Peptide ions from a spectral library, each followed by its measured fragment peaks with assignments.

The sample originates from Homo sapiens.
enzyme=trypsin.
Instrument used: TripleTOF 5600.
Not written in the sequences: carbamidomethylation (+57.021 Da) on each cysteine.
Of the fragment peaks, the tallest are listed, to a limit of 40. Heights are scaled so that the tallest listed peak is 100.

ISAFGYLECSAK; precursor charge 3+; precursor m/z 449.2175
mz 86.095 intensity 36 imm(L/I),
mz 120.080 intensity 18 imm(F),
mz 136.073 intensity 29,
mz 147.109 intensity 6,
mz 187.104 intensity 20,
mz 218.147 intensity 8 y(2),
mz 305.181 intensity 17 y(3),
mz 305.199 intensity 6,
mz 345.152 intensity 16,
mz 354.179 intensity 10 y(6)^2+,
mz 359.102 intensity 8,
mz 361.150 intensity 5,
mz 363.171 intensity 12 internal SAFG,
mz 430.141 intensity 6,
mz 431.229 intensity 10,
mz 458.237 intensity 8 b(5)-H2O,
mz 465.210 intensity 47 y(4),
mz 465.230 intensity 11,
mz 476.237 intensity 6,
mz 476.260 intensity 6,
mz 492.244 intensity 5,
mz 498.233 intensity 10,
mz 508.217 intensity 23,
mz 526.214 intensity 9,
mz 526.231 intensity 12,
mz 576.230 intensity 11,
mz 576.253 intensity 23 y(5)-H2O,
mz 594.235 intensity 47,
mz 594.260 intensity 100 y(5),
mz 611.325 intensity 8 a(6),
mz 621.320 intensity 10,
mz 639.294 intensity 11,
mz 639.317 intensity 25 b(6),
mz 707.308 intensity 14,
mz 707.342 intensity 40 y(6),
mz 707.371 intensity 8,
mz 708.330 intensity 8,
mz 711.425 intensity 7,
mz 870.382 intensity 6,
mz 927.433 intensity 23 y(8)
Assignment confidence: very strong, 99%

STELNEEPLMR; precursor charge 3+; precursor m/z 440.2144
mz 84.045 intensity 14 imm(E-H2O),
mz 86.097 intensity 20 imm(L/I),
mz 102.054 intensity 15 imm(E),
mz 120.081 intensity 25,
mz 175.118 intensity 11 y(1),
mz 183.146 intensity 6,
mz 189.090 intensity 6 b(2),
mz 215.137 intensity 8,
mz 217.081 intensity 6,
mz 233.165 intensity 20,
mz 243.130 intensity 9,
mz 258.651 intensity 11 y(4)^2+,
mz 261.154 intensity 9,
mz 289.129 intensity 10 y(2)-NH3,
mz 300.115 intensity 10 b(3)-H2O,
mz 306.156 intensity 7 y(2),
mz 310.177 intensity 8,
mz 318.124 intensity 10 b(3),
mz 332.876 intensity 7,
mz 347.224 intensity 9,
mz 378.193 intensity 7,
mz 419.238 intensity 14 y(3),
mz 431.210 intensity 7 b(4),
mz 431.243 intensity 24,
mz 434.263 intensity 32,
mz 451.221 intensity 7,
mz 481.207 intensity 7,
mz 498.306 intensity 13,
mz 507.230 intensity 8,
mz 516.293 intensity 100 y(4),
mz 527.246 intensity 7 b(5)-H2O,
mz 547.348 intensity 13,
mz 585.352 intensity 14,
mz 618.288 intensity 6,
mz 620.308 intensity 43,
mz 638.254 intensity 11,
mz 645.328 intensity 7 y(5),
mz 674.286 intensity 8 b(6),
mz 717.332 intensity 9,
mz 733.394 intensity 9
Assignment confidence: very strong, 99%